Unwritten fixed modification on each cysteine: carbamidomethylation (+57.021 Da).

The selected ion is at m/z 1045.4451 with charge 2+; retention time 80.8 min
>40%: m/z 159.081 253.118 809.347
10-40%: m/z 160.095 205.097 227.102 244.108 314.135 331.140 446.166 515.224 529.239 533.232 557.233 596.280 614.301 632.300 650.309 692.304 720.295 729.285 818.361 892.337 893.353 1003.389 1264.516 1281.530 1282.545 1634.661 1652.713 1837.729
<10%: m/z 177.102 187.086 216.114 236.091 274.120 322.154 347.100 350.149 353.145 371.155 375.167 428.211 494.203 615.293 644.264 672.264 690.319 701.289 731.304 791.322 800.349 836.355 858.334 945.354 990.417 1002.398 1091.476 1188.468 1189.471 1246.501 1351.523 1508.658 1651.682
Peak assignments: 253.118 = y2 +YA | 809.347 = y7 | 205.097 = b2 +GF | 650.309 = b7 | 1281.530 = b13 | 1651.682 = b17 | 791.322 = y7-H2O | 187.086 = b2-H2O | 274.120 = b3-H2O | 375.167 = b4-H2O | 533.232 = b6-H2O | 632.300 = b7-H2O | 818.361 = b9-H2O | 1091.476 = b11-H2O | 177.102 = a2 | 314.135 = PES internal | 331.140 = CLG internal | 347.100 = GEC internal | 371.155 = PESG internal | 446.166 = VGEC internal | 494.203 = SGWY internal | 557.233 = PESGW internal | 720.295 = PESGWY internal
Call: GFSTGTVGECLGDPESGWYA
Conf.: probable
Modifications: only the fixed ones
Molecular formula: C91H128N22O33S
Calculated mass: 2088.8735 Da
Bond coverage: 5 of 19
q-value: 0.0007
Source protein: NodB homology domain-containing protein (SMACR_07866, A0A8S8ZJE6)
Protein's organism: Sordaria macrospora
Observed mass: 2088.876 Da

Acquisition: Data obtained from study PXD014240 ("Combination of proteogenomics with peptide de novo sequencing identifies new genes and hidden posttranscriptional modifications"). Organism: Sordaria macrospora. Recorded for this sample: strain: R19027 (wild type); genotype: wild type; genome: PRJNA391581; material: mycelium; time: 7 days; medium: BMM liquid medium; method: trypsin digestion, pH 8. Cleaved with trypsin.